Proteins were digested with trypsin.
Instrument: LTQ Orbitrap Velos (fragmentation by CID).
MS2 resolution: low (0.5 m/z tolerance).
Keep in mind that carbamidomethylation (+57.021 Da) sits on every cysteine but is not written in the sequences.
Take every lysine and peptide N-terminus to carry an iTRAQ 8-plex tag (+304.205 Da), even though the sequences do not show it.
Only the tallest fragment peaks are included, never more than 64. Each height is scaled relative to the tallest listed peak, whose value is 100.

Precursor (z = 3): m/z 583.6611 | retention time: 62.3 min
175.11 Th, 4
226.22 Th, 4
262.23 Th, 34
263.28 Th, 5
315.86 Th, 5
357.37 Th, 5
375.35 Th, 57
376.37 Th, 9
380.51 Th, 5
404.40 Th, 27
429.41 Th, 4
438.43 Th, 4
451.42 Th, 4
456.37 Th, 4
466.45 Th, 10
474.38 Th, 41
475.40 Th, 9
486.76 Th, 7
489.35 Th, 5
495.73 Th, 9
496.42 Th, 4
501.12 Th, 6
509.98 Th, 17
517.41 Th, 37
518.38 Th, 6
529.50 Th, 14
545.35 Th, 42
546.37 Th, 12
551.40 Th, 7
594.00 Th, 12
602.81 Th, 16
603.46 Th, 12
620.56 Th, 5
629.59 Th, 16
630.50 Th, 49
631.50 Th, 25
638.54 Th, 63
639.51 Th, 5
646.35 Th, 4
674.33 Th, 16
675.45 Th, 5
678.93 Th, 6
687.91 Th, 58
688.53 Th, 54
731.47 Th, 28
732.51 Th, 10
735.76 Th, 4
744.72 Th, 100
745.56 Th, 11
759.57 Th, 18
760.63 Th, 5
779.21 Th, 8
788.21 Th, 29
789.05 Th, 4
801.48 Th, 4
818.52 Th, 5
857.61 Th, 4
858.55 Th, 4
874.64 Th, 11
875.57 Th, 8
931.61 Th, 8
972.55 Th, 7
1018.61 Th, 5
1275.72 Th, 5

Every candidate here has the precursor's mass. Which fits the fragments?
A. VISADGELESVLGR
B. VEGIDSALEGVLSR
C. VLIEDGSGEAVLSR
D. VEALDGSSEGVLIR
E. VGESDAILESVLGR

Choice C (VLIEDGSGEAVLSR).

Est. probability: 99%
Explained peaks: y(1) = 175.11, y(2) = 262.23, y(3) = 375.35, y(4) = 474.38, y(5) = 545.35, y(6) = 674.33, y(7) = 731.47, y(8) = 818.52, y(9)^2 = 438.43, y(10)^2 = 495.73, b(1) = 404.40, b(2) = 517.41, b(3) = 630.50, b(4) = 759.57, b(5) = 874.64, b(6) = 931.61, b(6)^2 = 466.45, b(7) = 1018.61, b(7)^2 = 509.98, b(9)^2 = 602.81, b(10) = 1275.72, b(10)^2 = 638.54, b(11)^2 = 687.91, b(12)^2 = 744.72, b(13)^2 = 788.21, y(4)-H2O = 456.37, y(8)-NH3 = 801.48, y(9)-NH3 = 858.55, y(10)-H2O = 972.55, y(10)-H2O^2 = 486.76, y(11)-H2O^2 = 551.40, b(8)-H2O^2 = 529.50, b(9)-H2O^2 = 594.00, b(10)-H2O^2 = 629.59, b(11)-H2O^2 = 678.93, a(2) = 489.35, y(4) iso1 = 475.40, b(2) iso1 = 518.38, y(5) iso1 = 546.37, b(3) iso1 = 631.50, y(6) iso1 = 675.45, y(7) iso1 = 732.51, b(4) iso1 = 760.63